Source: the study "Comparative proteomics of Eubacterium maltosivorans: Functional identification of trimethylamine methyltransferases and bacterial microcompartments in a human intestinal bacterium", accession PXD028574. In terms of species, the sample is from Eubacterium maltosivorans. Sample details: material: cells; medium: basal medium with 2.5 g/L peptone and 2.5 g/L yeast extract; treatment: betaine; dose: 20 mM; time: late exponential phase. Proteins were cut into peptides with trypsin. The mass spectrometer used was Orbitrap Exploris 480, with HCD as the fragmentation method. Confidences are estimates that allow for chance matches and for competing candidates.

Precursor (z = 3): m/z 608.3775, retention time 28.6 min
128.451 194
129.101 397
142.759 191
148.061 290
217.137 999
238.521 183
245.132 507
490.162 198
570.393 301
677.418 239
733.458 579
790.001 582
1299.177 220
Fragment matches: 570.393 -> y5 | 733.458 -> y14²⁺ | 790.001 -> y15²⁺ | 245.132 -> b2 | 129.101 -> y1-H2O | 217.137 -> a2
Potential peptides:
1) MIIIGEKLNGAIPVVKK [uncertain]
Observed mass: 1822.111 Da